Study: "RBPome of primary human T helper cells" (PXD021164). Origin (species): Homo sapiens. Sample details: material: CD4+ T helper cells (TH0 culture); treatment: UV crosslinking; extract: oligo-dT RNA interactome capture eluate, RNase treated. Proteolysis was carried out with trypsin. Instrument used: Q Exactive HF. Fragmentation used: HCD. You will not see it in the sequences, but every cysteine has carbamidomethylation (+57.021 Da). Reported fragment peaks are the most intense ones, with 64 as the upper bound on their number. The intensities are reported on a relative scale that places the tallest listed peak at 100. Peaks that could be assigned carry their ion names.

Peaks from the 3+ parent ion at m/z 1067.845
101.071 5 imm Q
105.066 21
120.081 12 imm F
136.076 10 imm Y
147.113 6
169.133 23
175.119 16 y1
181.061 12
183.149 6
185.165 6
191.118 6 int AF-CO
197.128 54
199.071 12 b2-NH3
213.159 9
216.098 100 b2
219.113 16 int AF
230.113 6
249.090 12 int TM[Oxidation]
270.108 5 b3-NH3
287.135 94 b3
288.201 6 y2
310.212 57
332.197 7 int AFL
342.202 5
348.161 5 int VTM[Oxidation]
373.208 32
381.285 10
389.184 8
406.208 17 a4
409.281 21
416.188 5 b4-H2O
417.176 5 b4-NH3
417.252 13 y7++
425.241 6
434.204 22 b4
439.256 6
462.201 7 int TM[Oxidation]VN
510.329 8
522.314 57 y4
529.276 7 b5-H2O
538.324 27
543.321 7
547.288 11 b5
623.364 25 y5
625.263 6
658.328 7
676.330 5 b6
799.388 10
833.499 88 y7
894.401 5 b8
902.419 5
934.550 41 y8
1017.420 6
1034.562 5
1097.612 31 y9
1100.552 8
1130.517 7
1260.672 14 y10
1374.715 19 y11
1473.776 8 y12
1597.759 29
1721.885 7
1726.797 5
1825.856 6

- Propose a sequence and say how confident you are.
  SQAFLEM[Oxidation]ASEEAAVTM[Oxidation]VNYYTPITPHLR
Posterior probability: 0.99

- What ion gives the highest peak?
  The signal at m/z 216.098 is annotated b2: the first 2 residues (SQ), charge 1+.

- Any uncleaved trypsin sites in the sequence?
  No site was missed.

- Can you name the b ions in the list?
  b2, b3, b4, b5, b6 and b8.